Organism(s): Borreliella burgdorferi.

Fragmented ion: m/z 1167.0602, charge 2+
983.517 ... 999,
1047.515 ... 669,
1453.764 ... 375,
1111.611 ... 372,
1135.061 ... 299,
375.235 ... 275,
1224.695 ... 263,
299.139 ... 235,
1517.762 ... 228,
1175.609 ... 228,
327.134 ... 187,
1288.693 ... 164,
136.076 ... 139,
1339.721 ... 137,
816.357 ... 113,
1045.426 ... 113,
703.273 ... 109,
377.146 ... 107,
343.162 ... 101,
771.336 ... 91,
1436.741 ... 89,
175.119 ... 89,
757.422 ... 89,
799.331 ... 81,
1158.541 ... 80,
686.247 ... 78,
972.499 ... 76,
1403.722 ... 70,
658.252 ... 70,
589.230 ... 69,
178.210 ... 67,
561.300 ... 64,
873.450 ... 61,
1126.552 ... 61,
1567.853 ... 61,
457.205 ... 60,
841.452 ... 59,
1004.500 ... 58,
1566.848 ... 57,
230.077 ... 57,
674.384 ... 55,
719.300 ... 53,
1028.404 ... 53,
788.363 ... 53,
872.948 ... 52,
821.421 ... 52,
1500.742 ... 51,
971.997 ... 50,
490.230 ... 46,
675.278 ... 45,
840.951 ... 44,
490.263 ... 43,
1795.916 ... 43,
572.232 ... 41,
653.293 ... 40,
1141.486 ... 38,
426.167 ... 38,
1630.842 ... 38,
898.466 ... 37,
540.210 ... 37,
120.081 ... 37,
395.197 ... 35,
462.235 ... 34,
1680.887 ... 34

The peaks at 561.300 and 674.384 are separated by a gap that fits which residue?
Observed 113.084, residue mass 113.084, matched to leucine or isoleucine (L/I).

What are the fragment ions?
175.119 -> y(1) +R, 375.235 -> y(3) +SI, 490.263 -> y(4) +D, 561.300 -> y(5) +A, 674.384 -> y(6) +L, 821.421 -> y(7) +M[Oxidation], 1047.515 -> y(9) +PE, 1175.609 -> y(10) +K, 1288.693 -> y(11) +I, 1403.722 -> y(12) +D, 1517.762 -> y(13) +N, 1630.842 -> y(14) +I, 872.948 -> y(15)++ +N, 327.134 -> b(2) +YY, 589.230 -> b(4) +FD, 703.273 -> b(5) +N, 816.357 -> b(6) +I, 1045.426 -> b(8) +ND, 757.422 -> y(7)-CH4SO, 983.517 -> y(9)-CH4SO, 1111.611 -> y(10)-CH4SO, 1224.695 -> y(11)-CH4SO, 1339.721 -> y(12)-CH4SO, 1453.764 -> y(13)-CH4SO, 1500.742 -> y(13)-NH3, 1566.848 -> y(14)-CH4SO, 1680.887 -> y(15)-CH4SO, 840.951 -> y(15)-CH4SO++, 1795.916 -> y(16)-CH4SO, 686.247 -> b(5)-NH3, 799.331 -> b(6)-NH3, 1028.404 -> b(8)-NH3, 1141.486 -> b(9)-NH3, 299.139 -> a(2), 675.278 -> a(5), 788.363 -> a(6), 1135.061 -> precursor-CH4SO++, 230.077 -> internal DN, 343.162 -> internal DNI, 377.146 -> internal FDN, 426.167 -> internal YFD, 457.205 -> internal DNIN, 490.230 -> internal FDNI, 540.210 -> internal YFDN, 120.081 -> Imm-F, 136.076 -> Imm-Y, 841.452 -> y(15)-CH4SO++ iso1, 873.450 -> y(15)++ iso1, 1567.853 -> y(14)-CH4SO iso1

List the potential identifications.
YYFDNINDIKPEM[Oxidation]LADSIR (confident)

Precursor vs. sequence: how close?
The computed m/z is 1167.0596; the error is therefore +0.6 ppm.

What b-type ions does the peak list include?
b2, b4, b5, b6 and b8.

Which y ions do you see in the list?
y1, y3, y4, y5, y6, y7, y9, y10, y11, y12, y13, y14 and y15.